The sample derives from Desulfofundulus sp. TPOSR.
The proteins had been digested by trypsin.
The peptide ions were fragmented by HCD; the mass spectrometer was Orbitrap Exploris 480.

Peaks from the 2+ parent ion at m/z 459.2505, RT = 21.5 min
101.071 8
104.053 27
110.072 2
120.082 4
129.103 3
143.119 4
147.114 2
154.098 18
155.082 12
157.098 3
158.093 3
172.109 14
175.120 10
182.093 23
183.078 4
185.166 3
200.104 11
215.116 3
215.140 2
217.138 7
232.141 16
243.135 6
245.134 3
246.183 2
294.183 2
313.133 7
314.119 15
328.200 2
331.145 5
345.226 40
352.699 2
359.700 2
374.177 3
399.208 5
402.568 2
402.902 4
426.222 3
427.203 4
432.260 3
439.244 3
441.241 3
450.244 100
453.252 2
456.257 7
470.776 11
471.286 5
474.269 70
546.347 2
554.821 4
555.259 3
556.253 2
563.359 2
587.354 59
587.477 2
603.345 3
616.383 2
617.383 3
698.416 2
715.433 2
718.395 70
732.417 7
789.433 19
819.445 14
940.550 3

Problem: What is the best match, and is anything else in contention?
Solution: QAMLELGR [confident]

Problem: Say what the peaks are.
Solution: parent-H2O++ = 450.244; y6 = 718.395; y4 = 474.269; y5 = 587.354; y3 = 345.226; M immonium = 104.053; b2-H2O = 182.093; y7 = 789.433; y2 = 232.141; b3-NH3 = 314.119; a2 = 172.109; b2 = 200.104; y1 = 175.120; a1 = 101.071; y4-H2O = 456.257; b3-H2O = 313.133; internal ML-CO = 217.138; internal LE = 243.135; b3 = 331.145; b4-NH3 = 427.203; b2-NH3 = 183.078; b4-H2O = 426.222; internal MLE = 374.177; b5-H2O = 555.259; y2-NH3 = 215.116; y1-NH3 = 158.093; internal ML = 245.134; y5++ = 294.183; y3-NH3 = 328.200; internal LE-CO = 215.140; y6++ = 359.700

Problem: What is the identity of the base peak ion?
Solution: The peak at m/z 450.244 is parent-H2O++: the whole peptide after loss of water.